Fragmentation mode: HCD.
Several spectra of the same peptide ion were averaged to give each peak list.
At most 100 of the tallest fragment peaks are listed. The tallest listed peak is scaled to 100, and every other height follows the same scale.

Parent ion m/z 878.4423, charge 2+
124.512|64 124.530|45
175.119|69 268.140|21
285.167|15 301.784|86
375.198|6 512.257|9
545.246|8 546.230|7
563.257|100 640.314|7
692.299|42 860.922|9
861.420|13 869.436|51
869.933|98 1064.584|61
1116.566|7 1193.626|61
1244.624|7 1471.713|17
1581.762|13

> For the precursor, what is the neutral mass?
Mass (neutral) 1754.870 Da, computed as (m/z − 1.00728) × 2.

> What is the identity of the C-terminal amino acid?
Arginine, R.

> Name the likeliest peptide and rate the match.
1. QRYDEPTLIQHAER | 0.99

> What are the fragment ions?
175.119 [y1], 268.140 [b2-17], 285.167 [b2], 375.198 [y3], 512.257 [y4], 545.246 [b4-18], 546.230 [b4-17], 563.257 [b4], 640.314 [y5], 692.299 [b5], 869.436 [precursor-18(2+)], 869.933 [precursor-17(2+)], 1064.584 [y9], 1116.566 [b9], 1193.626 [y10], 1244.624 [b10], 1471.713 [y12], 1581.762 [b13]

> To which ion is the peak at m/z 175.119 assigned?
The identity of the m/z 175.119 peak is y1: the last residue (R), charge 1+.

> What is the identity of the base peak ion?
The peak at m/z 563.257 is assigned to b4, which represents the first 4 residues (QRYD), charge 1+.

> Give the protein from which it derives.
Enterobactin synthase component F (entF, P11454), residues 399 to 412.